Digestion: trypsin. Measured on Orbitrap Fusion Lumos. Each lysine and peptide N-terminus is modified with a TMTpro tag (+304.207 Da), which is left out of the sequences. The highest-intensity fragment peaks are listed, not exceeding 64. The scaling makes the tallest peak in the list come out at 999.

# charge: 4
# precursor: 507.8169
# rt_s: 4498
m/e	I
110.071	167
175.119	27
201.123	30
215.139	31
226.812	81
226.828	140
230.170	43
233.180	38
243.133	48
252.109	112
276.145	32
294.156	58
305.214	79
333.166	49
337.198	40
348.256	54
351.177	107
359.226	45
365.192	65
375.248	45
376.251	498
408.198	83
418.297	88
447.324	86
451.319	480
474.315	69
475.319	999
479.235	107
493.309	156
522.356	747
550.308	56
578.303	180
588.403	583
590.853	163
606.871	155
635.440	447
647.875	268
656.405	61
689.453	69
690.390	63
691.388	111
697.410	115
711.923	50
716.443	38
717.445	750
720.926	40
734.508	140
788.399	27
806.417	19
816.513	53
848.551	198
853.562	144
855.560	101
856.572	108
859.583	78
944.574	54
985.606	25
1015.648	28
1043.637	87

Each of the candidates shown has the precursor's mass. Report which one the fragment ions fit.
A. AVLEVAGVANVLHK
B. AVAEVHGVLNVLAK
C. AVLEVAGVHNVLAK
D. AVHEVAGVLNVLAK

Pick C, AVLEVAGVHNVLAK.

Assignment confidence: near certain, 99%
Peak identities: 110.071 (Imm-H), 215.139 (LE-CO internal), 243.133 (LE internal), 252.109 (HN internal), 294.156 (GVH internal), 305.214 (tag ion), 348.256 (a1+), 351.177 (VHN internal), 365.192 (AGVH internal), 376.251 (b1+), 408.198 (GVHN internal), 447.324 (a2+), 451.319 (y1+), 475.319 (b2+), 493.309 (y6++), 522.356 (y2+), 588.403 (b3+), 590.853 (b9++), 606.871 (y9++), 635.440 (y3+), 647.875 (b10++), 656.405 (y10++), 689.453 (a4+), 697.410 (b11++), 711.923 (y11-H2O++), 717.445 (b4+), 720.926 (y11++), 734.508 (y4+), 816.513 (b5+), 848.551 (y5+), 944.574 (b7+), 985.606 (y6+), 1015.648 (a8+), 1043.637 (b8+)